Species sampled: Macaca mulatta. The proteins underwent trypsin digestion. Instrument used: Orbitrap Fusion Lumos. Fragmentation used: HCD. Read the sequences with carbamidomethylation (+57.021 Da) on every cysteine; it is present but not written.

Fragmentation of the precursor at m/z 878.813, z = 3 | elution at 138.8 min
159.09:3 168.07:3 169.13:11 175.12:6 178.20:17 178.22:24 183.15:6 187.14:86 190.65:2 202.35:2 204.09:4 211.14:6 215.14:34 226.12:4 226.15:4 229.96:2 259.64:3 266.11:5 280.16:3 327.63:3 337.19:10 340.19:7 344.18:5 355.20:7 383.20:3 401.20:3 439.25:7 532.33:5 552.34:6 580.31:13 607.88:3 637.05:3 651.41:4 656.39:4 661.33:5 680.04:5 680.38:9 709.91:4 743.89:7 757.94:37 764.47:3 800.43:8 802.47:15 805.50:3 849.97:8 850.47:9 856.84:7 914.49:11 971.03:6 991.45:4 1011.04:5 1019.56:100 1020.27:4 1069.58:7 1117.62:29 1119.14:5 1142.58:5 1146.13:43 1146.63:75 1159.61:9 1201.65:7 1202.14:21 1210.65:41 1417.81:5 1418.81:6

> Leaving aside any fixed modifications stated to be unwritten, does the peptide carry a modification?
No modification to report.

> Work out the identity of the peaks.
m/z 175.12: y1
m/z 532.33: y4
m/z 802.47: y6
m/z 1159.61: y9
m/z 580.31: y9^2
m/z 743.89: y12^2
m/z 800.43: y13^2
m/z 849.97: y14^2
m/z 914.49: y15^2
m/z 971.03: y16^2
m/z 1019.56: y17^2
m/z 1117.62: y19^2
m/z 1146.13: y20^2
m/z 1210.65: y21^2
m/z 215.14: b2
m/z 344.18: b3
m/z 401.20: b4
m/z 1142.58: y9-17
m/z 1011.04: y17-17^2
m/z 1201.65: y21-18^2
m/z 1202.14: y21-17^2
m/z 383.20: b4-18
m/z 187.14: a2
m/z 183.15: internal-PL-28
m/z 211.14: internal-PL
m/z 340.19: internal-PLE
m/z 439.25: internal-VPLE
m/z 552.34: internal-PLEVI
m/z 651.41: internal-PLEVIV
m/z 850.47: y14^2 isotope
m/z 1146.63: y20^2 isotope

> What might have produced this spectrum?
TLEGPVPLEVIVIDQNDNRPIFR
Confidence: firm, 99%